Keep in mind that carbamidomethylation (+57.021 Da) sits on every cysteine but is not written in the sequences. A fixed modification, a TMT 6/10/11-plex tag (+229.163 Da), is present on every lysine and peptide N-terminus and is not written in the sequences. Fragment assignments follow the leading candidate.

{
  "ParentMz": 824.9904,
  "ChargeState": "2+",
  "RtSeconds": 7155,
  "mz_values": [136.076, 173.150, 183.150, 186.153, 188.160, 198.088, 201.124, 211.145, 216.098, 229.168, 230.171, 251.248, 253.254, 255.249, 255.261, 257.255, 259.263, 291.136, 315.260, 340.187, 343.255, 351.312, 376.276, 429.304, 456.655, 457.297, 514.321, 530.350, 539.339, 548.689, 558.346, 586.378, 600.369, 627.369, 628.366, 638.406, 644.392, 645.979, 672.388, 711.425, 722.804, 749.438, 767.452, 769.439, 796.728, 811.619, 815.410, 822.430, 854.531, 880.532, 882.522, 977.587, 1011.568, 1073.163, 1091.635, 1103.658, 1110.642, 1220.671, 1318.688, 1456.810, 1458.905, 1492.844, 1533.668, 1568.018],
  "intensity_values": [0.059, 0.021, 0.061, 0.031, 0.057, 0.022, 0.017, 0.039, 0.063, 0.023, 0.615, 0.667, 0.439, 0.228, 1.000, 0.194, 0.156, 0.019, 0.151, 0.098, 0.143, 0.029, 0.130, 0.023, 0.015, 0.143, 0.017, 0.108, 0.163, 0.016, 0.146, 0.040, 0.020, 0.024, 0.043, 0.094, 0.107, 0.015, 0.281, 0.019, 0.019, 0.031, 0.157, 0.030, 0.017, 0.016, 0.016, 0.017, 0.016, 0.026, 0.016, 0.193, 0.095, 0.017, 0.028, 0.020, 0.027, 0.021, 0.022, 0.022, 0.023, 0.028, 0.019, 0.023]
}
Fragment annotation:
immonium Y	136.076
whole tag	230.171
a1	315.260
int PIE	340.187
b1	343.255
y1	376.276
a2	429.304
b2	457.297
a3	530.350
y2	539.339
b3	558.346
y3	638.406
a4	644.392
b4	672.388
y4-H2O	749.438
y4	767.452
b5	769.439
a6	854.531
y5	880.532
b6	882.522
y6	977.587
b7	1011.568
y7	1091.635
b8	1110.642
Interpretation: INTNPIEVYK, 0.99
Mods: only the fixed ones
Precursor mass error: +3.7 ppm
Matched intensity: 45%
Cleavages seen: 9 of 9
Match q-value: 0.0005
Protein match: Ras GTPase-activating-like protein IQGAP1 (MGAL_10B071058, A0A8B6EJ05)
Location: 1086-1095
Protein's organism: Mytilus galloprovincialis
Residues the ladder does not order: none

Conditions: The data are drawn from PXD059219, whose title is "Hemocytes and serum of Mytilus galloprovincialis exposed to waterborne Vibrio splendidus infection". Species of origin: Mytilus galloprovincialis. The sample: run type: fraction series; material: hemocytes; tmt mix: 5 control and 5 Vibrio splendidus infected pools; fraction: high pH fraction 6. Protein digestion was performed with trypsin. MS instrument: LTQ Orbitrap Elite.